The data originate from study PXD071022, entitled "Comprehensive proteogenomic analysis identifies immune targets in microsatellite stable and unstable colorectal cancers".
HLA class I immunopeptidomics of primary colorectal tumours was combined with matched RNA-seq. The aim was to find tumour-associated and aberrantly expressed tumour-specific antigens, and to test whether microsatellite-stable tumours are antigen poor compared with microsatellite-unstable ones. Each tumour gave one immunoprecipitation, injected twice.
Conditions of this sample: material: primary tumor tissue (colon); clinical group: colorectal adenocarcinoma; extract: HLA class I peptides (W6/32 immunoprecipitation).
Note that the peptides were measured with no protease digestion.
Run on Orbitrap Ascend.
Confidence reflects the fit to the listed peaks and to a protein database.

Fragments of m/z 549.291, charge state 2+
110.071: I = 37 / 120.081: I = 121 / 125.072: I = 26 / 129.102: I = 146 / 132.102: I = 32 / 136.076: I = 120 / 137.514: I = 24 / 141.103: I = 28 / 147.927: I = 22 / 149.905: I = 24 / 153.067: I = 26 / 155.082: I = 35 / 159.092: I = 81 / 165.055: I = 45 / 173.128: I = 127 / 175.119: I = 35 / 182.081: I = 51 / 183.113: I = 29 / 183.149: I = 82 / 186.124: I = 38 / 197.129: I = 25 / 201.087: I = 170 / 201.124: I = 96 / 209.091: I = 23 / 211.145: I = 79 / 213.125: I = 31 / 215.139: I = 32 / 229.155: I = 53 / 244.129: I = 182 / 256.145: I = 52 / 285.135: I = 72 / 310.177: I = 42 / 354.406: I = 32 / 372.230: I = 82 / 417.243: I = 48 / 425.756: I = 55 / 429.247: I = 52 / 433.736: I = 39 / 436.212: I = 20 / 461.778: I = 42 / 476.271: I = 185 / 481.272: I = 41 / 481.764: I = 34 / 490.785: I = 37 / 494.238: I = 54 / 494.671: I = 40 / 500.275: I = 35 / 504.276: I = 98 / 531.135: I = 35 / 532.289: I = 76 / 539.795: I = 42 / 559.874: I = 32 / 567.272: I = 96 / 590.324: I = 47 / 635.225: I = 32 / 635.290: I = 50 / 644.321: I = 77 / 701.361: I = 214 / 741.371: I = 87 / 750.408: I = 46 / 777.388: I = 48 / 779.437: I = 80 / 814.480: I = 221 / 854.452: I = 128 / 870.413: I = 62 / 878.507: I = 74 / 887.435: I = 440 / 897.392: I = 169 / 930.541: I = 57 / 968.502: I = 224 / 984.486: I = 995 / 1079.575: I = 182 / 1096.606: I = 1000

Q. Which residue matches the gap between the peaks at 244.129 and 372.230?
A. A gap of 128.101 fits lysine (K), residue mass 128.095.

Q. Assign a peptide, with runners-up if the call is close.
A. LPWGSQGKPGA
Confidence: very strong
Runners-up: n/a

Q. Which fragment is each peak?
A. 984.486 -> y10, 887.435 -> y9, 701.361 -> y8, 244.129 -> y3, 854.452 -> b8, 183.149 -> a2, 372.230 -> y4, 159.092 -> imm W, 211.145 -> b2, 870.413 -> y9-NH3, 429.247 -> y5

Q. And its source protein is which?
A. GPI ethanolamine phosphate transferase 3, catalytic subunit (PIGO, Q8TEQ8), residues 50 to 60.

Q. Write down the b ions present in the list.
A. b2 and b8.